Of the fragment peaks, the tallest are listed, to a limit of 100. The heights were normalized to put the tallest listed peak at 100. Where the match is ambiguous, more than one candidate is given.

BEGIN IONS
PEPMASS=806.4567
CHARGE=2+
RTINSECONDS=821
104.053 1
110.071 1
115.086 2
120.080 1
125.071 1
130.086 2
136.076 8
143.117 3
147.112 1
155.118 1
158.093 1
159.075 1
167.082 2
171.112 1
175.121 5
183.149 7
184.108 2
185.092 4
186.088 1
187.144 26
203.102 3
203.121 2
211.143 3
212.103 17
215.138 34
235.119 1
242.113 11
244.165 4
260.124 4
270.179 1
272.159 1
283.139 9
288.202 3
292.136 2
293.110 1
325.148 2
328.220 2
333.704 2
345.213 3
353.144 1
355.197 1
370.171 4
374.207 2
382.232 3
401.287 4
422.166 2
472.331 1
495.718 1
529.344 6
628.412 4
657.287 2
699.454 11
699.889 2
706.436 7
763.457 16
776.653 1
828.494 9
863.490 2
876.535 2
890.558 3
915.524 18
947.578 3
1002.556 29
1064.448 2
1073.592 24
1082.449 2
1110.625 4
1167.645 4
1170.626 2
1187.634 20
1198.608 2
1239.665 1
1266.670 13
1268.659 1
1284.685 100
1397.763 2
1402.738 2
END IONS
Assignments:
175.121  y1 +R
288.202  y2 +L
401.287  y3 +L
529.344  y4 +Q
628.412  y5 +V
699.454  y6 +A
828.494  y7 +E
915.524  y8 +S
1002.556  y9 +S
1073.592  y10 +A
1187.634  y11 +N
1284.685  y12 +P
1397.763  y13 +I
215.138  b2 +TL
328.220  b3 +I
158.093  y1-NH3
1266.670  y12-H2O
187.144  a2
143.117  AV-CO internal
159.075  AS internal
171.112  AV internal
183.149  IP-CO internal
184.108  PN-CO internal
186.088  NA internal
211.143  IP internal
212.103  PN internal
283.139  PNA internal
370.171  PNAS internal
Proposed sequence: TLIPNASSEAVQLLR 99%
Modifications: none
Formula: C70H122N20O23
Calculated monoisotopic mass: 1610.8992 Da
Mass error: -0.2 ppm
Intensity explained: 73%
Cleavages seen: 13 of 14
Order not shown by the fragments: T1-L2

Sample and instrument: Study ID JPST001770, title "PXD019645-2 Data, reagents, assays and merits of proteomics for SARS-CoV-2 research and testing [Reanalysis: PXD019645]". Enzymatic digestion was performed using trypsin. MS instrument: Orbitrap Fusion Lumos.